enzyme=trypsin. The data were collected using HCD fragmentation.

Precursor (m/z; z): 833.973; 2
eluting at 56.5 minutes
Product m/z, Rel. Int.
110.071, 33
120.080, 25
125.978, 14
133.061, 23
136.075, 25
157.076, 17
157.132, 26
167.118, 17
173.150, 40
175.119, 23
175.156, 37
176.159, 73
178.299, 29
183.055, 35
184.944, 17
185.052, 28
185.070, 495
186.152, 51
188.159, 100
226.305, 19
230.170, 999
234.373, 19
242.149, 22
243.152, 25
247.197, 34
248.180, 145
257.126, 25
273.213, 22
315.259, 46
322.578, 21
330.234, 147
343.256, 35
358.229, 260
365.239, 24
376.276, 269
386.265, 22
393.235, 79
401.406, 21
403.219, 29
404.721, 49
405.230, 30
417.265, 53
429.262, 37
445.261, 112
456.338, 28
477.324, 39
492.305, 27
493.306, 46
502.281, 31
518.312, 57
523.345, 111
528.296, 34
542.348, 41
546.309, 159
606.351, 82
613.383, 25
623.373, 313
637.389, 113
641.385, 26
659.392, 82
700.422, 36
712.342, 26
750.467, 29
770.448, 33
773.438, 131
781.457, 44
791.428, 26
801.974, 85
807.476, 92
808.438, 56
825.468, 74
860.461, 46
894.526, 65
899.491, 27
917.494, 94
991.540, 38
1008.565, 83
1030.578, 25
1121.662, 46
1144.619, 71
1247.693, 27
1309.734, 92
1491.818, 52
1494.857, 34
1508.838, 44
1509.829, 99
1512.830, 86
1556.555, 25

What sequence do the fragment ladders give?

For the precursor at m/z 833.973 in charge state 2+, the neutral mass is 1665.931 Da.

For the y series, read from the C-terminus and start from water plus a proton (19.018):
y1 376.276: +357.258 = K(+229.16)
y2 523.345: +147.069 = F
y3 637.389: +114.044 = N
y4 750.467: +113.078 = L/I
y6 894.526: +144.059 = a gap, perhaps G + S
y7 1008.565: +114.039 = N
y8 1121.662: +113.097 = L/I
y10 1309.734: +188.072 = a gap, perhaps G + M, or S + T
What is left from the last y ion to MH+: 357.20 = Q with the terminal +229.16

Stepping through the b ions from the N-terminus, beginning from a proton (1.007):
b1 358.229: +357.222 = Q with the terminal +229.16
b2 445.261: +87.032 = S
b3 546.309: +101.048 = T
b4 659.392: +113.083 = L/I
b5 773.438: +114.046 = N
b6 860.461: +87.023 = S
b7 917.494: +57.033 = G
b8 1030.578: +113.084 = L/I
b9 1144.619: +114.041 = N
What is left from the last b ion to MH+ less water: 504.31 = a gap, perhaps F + K(+229.16), or K(+229.16) + M(+15.99)

The matching peptide is [TMT6plex]-QSTLNSGLNFK[TMT6plex]; 1665.946 Da is its calculated mass. Caveat: nothing in these steps tells L from I.

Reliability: highly likely, 90%
Annotation:
mz,ion
230.170,whole tag
376.276,y1
358.229,b1
546.309,b3
330.234,a1
773.438,b5
637.389,y3
445.261,b2
523.345,y2
917.494,b7
1309.734,y10
1008.565,y7
659.392,b4
825.468,parent-17^2+
1144.619,b9
894.526,y6
518.312,a3
417.265,a2
1121.662,y8
860.461,b6
991.540,y7-17
528.296,b3-18
750.467,y4
641.385,b4-18
1030.578,b8
120.080,Imm-F